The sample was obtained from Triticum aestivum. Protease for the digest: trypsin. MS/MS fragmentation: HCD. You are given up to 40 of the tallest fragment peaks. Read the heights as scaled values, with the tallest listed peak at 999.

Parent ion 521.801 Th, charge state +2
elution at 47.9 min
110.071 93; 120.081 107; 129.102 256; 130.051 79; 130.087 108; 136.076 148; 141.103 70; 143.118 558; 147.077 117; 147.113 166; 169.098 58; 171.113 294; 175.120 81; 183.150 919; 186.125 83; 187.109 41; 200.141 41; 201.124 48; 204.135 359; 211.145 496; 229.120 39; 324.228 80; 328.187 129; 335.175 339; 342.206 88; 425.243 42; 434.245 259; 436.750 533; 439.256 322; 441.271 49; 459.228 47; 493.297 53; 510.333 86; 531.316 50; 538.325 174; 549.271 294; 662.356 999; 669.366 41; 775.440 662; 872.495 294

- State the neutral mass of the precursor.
  Subtract 1.00728 from the m/z and multiply the result by 2: 1041.587 Da.

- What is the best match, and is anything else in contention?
  VAPLLDVMGK, probability 0.99

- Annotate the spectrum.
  {"y1-H2O": 129.102, "y1-NH3": 130.087, "AP-CO internal": 141.103, "a2": 143.118, "y1": 147.113, "AP internal": 169.098, "b2": 171.113, "PL-CO internal": 183.150, "y2-H2O": 186.125, "y2-NH3": 187.109, "LD-CO internal": 201.124, "y2": 204.135, "PL internal": 211.145, "LD internal": 229.120, "PLL internal": 324.228, "LDV internal": 328.187, "y3": 335.175, "y4": 434.245, "y8^2": 436.750, "PLLD internal": 439.256, "LLDV internal": 441.271, "LDVM internal": 459.228, "PLLDV internal": 538.325, "y5": 549.271, "y6": 662.356, "PLLDVM internal": 669.366, "y7": 775.440, "y8": 872.495}

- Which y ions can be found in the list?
  y1, y2, y3, y4, y5, y6, y7 and y8.